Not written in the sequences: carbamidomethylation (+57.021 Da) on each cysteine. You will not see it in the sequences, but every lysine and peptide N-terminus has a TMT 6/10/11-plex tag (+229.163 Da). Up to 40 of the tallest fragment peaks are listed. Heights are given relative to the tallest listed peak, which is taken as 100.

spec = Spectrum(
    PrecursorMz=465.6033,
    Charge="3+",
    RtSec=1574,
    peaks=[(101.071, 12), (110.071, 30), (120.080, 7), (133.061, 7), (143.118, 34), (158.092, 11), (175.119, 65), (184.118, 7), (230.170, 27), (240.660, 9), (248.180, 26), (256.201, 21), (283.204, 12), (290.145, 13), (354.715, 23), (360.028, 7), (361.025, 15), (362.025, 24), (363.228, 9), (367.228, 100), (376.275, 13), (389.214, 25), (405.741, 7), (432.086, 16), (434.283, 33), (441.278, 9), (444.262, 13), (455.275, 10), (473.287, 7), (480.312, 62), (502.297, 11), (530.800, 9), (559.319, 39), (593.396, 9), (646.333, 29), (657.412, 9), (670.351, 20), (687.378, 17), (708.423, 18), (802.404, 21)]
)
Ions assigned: y1 +R (175.12), y2 +D (290.15), y3 +V (389.21), y4 +L (502.30), y5 +G (559.32), y6 +Q (687.38), y7 +D (802.40), b1 +H (367.23), b1++ (184.12), b2 +I (480.31), b2++ (240.66), b3 +L (593.40), b4 +D (708.42), b4++ (354.72), y1-NH3 (158.09), y6-NH3 (670.35), imm. Q (101.07), imm. H (110.07), intact tag (230.17)
Best hit: HILDQGLVDR
ID confidence: confident
Modifications: only the fixed ones; Mass error: +0.0 ppm

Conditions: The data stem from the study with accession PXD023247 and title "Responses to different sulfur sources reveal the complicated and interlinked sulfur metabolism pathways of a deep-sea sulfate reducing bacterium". Species: Oceanidesulfovibrio marinus. Sample details: run type: fraction series; strain: CS1; material: cells. Digestion of the proteins employed trypsin. Data were collected with HCD fragmentation on Q Exactive Plus.